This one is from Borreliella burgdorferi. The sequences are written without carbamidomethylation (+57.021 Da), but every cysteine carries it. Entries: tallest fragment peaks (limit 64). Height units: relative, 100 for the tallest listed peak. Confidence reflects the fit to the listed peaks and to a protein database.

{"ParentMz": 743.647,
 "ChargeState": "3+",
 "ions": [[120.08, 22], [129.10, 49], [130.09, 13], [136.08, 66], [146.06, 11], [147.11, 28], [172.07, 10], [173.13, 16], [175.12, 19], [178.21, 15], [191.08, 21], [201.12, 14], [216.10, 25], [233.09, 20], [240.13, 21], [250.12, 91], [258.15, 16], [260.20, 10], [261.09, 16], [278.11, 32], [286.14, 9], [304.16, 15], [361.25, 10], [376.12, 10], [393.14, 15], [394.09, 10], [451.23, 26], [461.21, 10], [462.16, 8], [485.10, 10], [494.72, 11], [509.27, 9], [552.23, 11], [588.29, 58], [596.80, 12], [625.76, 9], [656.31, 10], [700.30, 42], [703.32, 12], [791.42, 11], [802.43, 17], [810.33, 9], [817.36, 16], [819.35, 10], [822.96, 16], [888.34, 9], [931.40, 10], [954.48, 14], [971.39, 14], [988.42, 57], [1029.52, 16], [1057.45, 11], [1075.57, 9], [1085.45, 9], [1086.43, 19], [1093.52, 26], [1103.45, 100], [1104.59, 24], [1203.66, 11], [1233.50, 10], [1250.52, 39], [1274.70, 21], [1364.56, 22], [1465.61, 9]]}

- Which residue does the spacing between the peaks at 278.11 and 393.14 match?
  Observed difference: 115.03. Matching residue: aspartate (D). Residue mass: 115.03.

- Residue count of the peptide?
  19 residues in total.

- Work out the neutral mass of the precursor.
  The calculation (m/z − 1.00728) × 3 returns 2227.919 Da.

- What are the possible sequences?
  NYDSLGNTNFN[+0.9840]GNNDHFER, probability 99%

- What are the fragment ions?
  175.12  y1
304.16  y2
451.23  y3
588.29  y4
703.32  y5
817.36  y6
931.40  y7
988.42  y8
494.72  y8++
1103.45  y9
552.23  y9++
1250.52  y10
625.76  y10++
1364.56  y11
1465.61  y12
278.11  b2
393.14  b3
971.39  y8-NH3
1085.45  y9-H2O
1086.43  y9-NH3
1233.50  y10-NH3
810.33  y14-NH3++
261.09  b2-NH3
376.12  b3-NH3
462.16  b4-H2O
250.12  a2
172.07  int. GN
173.13  int. SL-CO
201.12  int. SL
216.10  int. NT
240.13  int. SLG-H2O
258.15  int. SLG
120.08  imm. F
136.08  imm. Y

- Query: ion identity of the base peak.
  The signal at m/z 1103.45 corresponds to y9, namely the last 9 residues (NGNNDHFER), charge 1+.

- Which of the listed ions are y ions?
  y1, y2, y3, y4, y5, y6, y7, y8, y9, y10, y11 and y12.

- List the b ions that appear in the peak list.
  b2 and b3.